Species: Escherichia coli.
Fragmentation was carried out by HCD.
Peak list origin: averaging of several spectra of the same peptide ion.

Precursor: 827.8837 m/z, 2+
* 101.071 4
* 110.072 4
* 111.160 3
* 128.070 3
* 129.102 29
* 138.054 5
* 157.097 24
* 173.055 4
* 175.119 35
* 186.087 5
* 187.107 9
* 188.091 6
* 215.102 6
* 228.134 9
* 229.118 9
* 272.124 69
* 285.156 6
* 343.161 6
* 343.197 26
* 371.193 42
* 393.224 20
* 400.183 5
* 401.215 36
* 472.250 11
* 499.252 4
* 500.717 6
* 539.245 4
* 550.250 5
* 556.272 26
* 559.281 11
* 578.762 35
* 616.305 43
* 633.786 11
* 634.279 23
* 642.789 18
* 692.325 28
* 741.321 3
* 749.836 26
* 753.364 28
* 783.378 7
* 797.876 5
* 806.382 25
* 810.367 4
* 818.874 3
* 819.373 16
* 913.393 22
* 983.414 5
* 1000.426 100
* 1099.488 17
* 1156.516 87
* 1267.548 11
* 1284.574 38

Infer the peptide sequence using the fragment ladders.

The 2+ precursor at m/z 827.8837 corresponds to a neutral mass of 1653.753 Da.

Beginning at water plus a proton (19.018), read the y ions from the C-terminus:
y1 175.119: +156.101 = R
y3 401.215: +226.096 = a gap that may be E + P (this step gives no order)
y4 472.250: +71.035 = A
y5 559.281: +87.031 = S
y6 616.305: +57.024 = G
y7 753.364: +137.059 = H
y(n) 913.393: +160.029 = a gap that may be C + G (this step gives no order)
y(n) 1000.426: +87.033 = S
y(n) 1099.488: +99.062 = V
y(n) 1156.516: +57.028 = G
y(n) 1284.574: +128.058 = Q
Subtract the last y ion from the whole peptide (MH+): 370.19 = an unassigned stretch

b ions: N-terminus first, starting mass one proton (1.007):
b(n) 157.097: +156.090 = a gap that may be R, or G + V (this step gives no order)
b(n) 272.124: +115.027 = D
b(n) 371.193: +99.069 = V
b(n) 499.252: +128.059 = Q
b(n) 556.272: +57.020 = G

Combined: <gap 156.090>DVQGVS<gap 160.029>HGSA<gap 226.096>R. These steps give only the mass of each gap.

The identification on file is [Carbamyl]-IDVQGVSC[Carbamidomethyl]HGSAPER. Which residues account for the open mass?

- [Carbamyl]-I: calculated 156.090, observed 156.090
- C[Carbamidomethyl]: calculated 160.031, observed 160.029
- PE: calculated 226.095, observed 226.096
Its calculated mass is 1653.753 Da, and the precursor gives 1653.753.

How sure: confident
Annotation: 101.071 imm. Q, 110.072 imm. H, 129.102 a1, 157.097 b1, 175.119 y1, 186.087 QG internal, 187.107 VS internal, 215.102 DV internal, 228.134 VQ internal, 272.124 b2, 285.156 VQG internal, 343.161 DVQ internal, 343.197 a3, 371.193 b3, 400.183 DVQG internal, 401.215 y3, 472.250 y4, 499.252 b4, 500.717 y9^2, 539.245 b5-NH3, 550.250 y10^2, 556.272 b5, 559.281 y5, 578.762 y11^2, 616.305 y6, 633.786 y12-H2O^2, 634.279 y12-NH3^2, 642.789 y12^2, 692.325 y13^2, 741.321 y14-NH3^2, 749.836 y14^2, 753.364 y7, 818.874 precursor-H2O^2, 819.373 precursor-NH3^2, 913.393 y8, 1000.426 y9, 1099.488 y10, 1156.516 y11, 1267.548 y12-NH3, 1284.574 y12